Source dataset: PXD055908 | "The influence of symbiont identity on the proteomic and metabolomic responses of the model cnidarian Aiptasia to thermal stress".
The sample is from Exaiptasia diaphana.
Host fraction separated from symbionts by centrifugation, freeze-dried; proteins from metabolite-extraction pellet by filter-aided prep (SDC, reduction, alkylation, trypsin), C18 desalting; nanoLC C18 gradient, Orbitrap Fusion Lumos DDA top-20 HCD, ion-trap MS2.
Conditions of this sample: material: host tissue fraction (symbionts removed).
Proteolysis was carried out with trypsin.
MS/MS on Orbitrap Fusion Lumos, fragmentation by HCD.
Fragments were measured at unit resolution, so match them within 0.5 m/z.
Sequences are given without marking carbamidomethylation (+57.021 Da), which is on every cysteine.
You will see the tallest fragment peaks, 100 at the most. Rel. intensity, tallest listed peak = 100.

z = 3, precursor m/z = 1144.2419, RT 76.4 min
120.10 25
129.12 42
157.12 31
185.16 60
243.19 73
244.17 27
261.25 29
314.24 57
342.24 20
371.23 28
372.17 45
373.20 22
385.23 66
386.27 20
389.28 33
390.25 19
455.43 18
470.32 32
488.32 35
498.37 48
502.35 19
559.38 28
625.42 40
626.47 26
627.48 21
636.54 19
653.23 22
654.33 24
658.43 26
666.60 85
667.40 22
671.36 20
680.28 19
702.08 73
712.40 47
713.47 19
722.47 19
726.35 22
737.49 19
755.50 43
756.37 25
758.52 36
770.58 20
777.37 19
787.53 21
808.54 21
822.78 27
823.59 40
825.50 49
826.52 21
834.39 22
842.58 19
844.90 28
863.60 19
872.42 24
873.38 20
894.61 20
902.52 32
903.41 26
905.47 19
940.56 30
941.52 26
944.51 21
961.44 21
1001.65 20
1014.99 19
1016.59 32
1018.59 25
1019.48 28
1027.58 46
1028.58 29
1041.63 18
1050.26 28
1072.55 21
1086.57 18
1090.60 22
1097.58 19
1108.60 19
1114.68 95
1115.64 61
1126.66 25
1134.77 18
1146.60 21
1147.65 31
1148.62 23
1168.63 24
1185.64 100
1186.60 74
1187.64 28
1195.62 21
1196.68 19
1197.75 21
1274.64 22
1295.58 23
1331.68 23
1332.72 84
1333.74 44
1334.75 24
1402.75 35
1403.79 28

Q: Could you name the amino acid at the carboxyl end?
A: Lysine, i.e. K.

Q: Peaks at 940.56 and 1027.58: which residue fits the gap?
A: Delta = 87.02; match: serine (S) (residue mass 87.03).

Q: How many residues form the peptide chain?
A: Its length is 31 residues.

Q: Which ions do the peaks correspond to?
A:
1185.64	y11
1114.68	y10
666.60	b12(2+)
1332.72	y12
1186.60	y11 iso1
702.08	b13(2+)
243.19	y2-H2O
385.23	b4
1115.64	y10 iso1
185.16	b2
314.24	b3
825.50	y7
498.37	b5
712.40	y6
1027.58	y9
1333.74	y12 iso1
755.50	b7
129.12	y1-H2O
625.42	y5
758.52	b14(2+)
1402.75	b13
488.32	y4
389.28	y3
1016.59	b9
902.52	b8
470.32	y4-H2O
157.12	a2
940.56	y8
261.25	y2
1028.58	y9 iso1
371.23	y3-H2O
1050.26	b19(2+)
756.37	b7 iso1
120.10	immonium F
1168.63	y11-NH3
872.42	b16(2+)
1331.68	b12
1274.64	b11
826.52	y7 iso1
386.27	b4 iso1
1097.58	y10-NH3
713.47	y6 iso1
737.49	b7-H2O
1014.99	y18(2+) or b28(3+)
863.60	b16-H2O(2+)

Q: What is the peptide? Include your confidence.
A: ALEALKEFNEEGALEVLNQFASSDLSHVQNK - very high, 99%

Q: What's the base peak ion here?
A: At m/z 1185.64: y11, corresponding to the last 11 residues (ASSDLSHVQNK), charge 1+.